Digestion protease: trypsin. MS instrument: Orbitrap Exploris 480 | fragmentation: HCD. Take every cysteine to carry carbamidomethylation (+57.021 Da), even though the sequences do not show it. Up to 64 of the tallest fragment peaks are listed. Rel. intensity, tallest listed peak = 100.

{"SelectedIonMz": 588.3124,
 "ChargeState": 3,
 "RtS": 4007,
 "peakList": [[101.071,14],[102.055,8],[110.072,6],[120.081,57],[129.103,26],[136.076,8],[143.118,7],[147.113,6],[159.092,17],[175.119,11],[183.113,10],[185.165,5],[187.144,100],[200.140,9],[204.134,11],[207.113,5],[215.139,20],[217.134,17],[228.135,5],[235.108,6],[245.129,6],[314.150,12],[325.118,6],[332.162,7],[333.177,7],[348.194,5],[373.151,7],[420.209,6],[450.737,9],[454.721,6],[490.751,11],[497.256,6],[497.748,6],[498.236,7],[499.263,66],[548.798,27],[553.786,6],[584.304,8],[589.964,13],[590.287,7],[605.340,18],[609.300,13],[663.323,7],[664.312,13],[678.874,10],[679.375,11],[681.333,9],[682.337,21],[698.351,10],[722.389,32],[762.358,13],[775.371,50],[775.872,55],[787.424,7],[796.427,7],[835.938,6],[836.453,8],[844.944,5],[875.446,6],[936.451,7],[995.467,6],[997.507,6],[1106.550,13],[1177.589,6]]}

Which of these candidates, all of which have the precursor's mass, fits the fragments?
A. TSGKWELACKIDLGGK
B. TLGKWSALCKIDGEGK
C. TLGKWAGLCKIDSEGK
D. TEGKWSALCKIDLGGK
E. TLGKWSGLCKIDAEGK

Candidate C. Matched b and y ions: 2 for A, 6 for B, 10 for C, 2 for D and 6 for E.

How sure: firm
Ions assigned:
147.113 y1+
204.134 y2+
333.177 y3+
420.209 y4+
936.451 y8+
1106.550 y10+
553.786 y10++
1177.589 y11+
682.337 y12++
215.139 b2+
129.103 y1-H2O+
187.144 a2+
102.055 immonium E
159.092 immonium W